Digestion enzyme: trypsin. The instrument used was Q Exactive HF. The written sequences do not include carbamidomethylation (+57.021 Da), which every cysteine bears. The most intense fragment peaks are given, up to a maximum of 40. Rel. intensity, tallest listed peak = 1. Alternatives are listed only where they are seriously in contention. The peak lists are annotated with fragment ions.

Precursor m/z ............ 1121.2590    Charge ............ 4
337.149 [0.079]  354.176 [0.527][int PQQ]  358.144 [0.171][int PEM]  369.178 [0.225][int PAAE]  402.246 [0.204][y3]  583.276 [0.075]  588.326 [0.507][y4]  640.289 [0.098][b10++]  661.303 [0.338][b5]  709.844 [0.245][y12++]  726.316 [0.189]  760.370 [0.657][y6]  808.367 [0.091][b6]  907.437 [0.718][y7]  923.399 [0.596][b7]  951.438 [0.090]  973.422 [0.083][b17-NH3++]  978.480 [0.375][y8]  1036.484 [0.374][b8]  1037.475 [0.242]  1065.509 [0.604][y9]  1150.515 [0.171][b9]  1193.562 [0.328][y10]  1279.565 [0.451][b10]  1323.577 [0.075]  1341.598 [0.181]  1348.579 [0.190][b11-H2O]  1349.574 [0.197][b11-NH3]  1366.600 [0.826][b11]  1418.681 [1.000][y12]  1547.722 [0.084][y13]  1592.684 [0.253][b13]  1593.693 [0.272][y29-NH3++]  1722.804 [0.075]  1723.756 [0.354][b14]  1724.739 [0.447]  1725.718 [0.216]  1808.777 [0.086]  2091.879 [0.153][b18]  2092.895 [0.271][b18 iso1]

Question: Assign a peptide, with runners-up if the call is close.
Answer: RQNFDFDLNESPEMPAAEPQQTQSSSEPQQSAFGDWNLR
Certainty: firm, 99%

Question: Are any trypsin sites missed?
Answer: The peptide has 1, after R1.